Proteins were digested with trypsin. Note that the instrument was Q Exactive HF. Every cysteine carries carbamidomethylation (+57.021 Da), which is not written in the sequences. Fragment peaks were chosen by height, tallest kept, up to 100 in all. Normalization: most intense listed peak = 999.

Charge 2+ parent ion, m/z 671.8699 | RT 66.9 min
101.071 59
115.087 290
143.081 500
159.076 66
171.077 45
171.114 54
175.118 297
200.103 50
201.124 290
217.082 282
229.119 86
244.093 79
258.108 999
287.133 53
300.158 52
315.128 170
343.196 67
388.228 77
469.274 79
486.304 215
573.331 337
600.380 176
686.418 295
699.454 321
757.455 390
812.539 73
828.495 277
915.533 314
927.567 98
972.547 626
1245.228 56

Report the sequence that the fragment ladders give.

Precursor m/z 671.8699 at 2+ works out to 1341.725 Da neutral mass.

y ladder from the C-terminus, baseline water + proton = 19.018:
y1 175.118: +156.100 = R
y? 486.304: +311.186 = a gap (residues unknown)
y? 573.331: +87.027 = S
y? 686.418: +113.087 = L/I
y? 757.455: +71.037 = A
y? 828.495: +71.040 = A
y? 915.533: +87.038 = S
y? 972.547: +57.014 = G
Spacing between the final y ion and MH+: 370.19 = a gap (residues unknown)

The b-ion series, read from the N-terminus, with a start of 1.007 (one proton):
b2 143.081: +142.074 = a mass that would fit A + A
b3 258.108: +115.027 = D

Joining the ladders at b 258.108 and y 972.547: 113.08 = L/I

So far the sequence reads [142.074 Da]DLGSAALS[311.186 Da]R, with masses in place of the unread parts. L = Leu or Ile.

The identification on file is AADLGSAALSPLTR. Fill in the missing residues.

The gap of 142.074 is AA, calculated 142.074.
The gap of 311.186 is PLT, calculated 311.185.
Total: 1341.725 Da calculated, 1341.725 Da from the precursor.

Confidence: high
Ions assigned: [(175.12, "y1"), (486.30, "y4"), (573.33, "y5"), (686.42, "y6"), (757.46, "y7"), (828.50, "y8"), (915.53, "y9"), (972.55, "y10"), (143.08, "b2"), (258.11, "b3"), (469.27, "y4-NH3"), (115.09, "a2"), (159.08, "int. SA"), (171.11, "int. LG"), (201.12, "int. LS"), (229.12, "int. DL"), (287.13, "int. GSAA"), (300.16, "int. ADL"), (343.20, "int. SAAL")]